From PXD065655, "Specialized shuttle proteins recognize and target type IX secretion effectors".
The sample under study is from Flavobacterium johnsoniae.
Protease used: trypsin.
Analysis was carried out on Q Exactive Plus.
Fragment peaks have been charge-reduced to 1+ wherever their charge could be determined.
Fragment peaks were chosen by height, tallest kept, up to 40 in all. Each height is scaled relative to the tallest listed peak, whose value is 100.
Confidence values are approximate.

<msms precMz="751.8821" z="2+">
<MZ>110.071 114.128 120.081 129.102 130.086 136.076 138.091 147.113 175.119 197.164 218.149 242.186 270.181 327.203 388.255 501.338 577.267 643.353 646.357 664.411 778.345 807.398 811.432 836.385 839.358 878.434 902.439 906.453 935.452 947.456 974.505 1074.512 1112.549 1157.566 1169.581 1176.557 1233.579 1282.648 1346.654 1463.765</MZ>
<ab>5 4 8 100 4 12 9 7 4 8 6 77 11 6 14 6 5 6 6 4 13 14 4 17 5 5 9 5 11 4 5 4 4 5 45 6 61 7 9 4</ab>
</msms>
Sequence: [Carbamidomethyl]-VIGSDYM[Oxidation]YLGLAK (highly likely, 85%)
Modified residues: carbamidomethylation on the N-terminus and oxidation on M7; Calculated mass: 1501.7487 Da; Error: +0.7 ppm; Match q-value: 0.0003; Residues the ladder does not order: S4-D5, G10-L11
Ions assigned: 129.102 [a1]; 130.086 [y1-NH3]; 136.076 [imm(Y)]; 147.113 [y1]; 218.149 [y2]; 242.186 [a2]; 270.181 [b2]; 327.203 [b3]; 388.255 [y4]; 501.338 [y5]; 811.432 [y7]; 839.358 [b7]; 974.505 [y8]; 1169.581 [y11-CH4SO]; 1176.557 [y10]; 1233.579 [y11]; 1346.654 [y12]